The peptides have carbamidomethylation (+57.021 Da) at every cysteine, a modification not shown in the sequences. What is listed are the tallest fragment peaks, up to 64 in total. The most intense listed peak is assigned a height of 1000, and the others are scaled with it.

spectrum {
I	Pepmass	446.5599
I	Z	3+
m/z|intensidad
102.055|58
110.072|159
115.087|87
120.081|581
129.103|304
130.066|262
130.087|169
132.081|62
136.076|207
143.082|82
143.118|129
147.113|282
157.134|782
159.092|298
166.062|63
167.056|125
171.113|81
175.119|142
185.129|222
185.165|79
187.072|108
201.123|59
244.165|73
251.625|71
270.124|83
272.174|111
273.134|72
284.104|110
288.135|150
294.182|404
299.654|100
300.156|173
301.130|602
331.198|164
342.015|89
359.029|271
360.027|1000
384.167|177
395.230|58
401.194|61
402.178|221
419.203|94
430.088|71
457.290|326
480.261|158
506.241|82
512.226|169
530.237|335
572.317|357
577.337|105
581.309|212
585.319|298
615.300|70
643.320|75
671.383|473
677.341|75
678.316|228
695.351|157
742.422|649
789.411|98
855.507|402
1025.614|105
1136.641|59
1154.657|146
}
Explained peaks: 147.113 is y1 +K, 294.182 is y2 +F, 480.261 is y3 +W, 581.309 is y4 +T, 695.351 is y5 +N, 301.130 is b2 +YH, 402.178 is b3 +T, 530.237 is b4 +Q, 643.320 is b5 +L, 129.103 is y1-H2O, 130.087 is y1-NH3, 677.341 is y5-H2O, 384.167 is b3-H2O, 512.226 is b4-H2O, 273.134 is a2, 110.072 is Imm-H, 120.081 is Imm-F, 136.076 is Imm-Y, 159.092 is Imm-W
Best match: YHTQLNTWFK, probability 99%
Modifications: none | Protein match: Uncharacterized protein (Tb03.30P12.810, Q57ZB9) | Species: Trypanosoma brucei

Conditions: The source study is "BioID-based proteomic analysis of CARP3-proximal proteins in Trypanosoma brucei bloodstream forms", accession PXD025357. Taxonomy: Trypanosoma brucei. Sample details: material: cells; time: bloodstream form. Cleaved with trypsin. Instrument for these spectra: Q Exactive. Charge deconvolution was applied to those fragments whose charge was readable.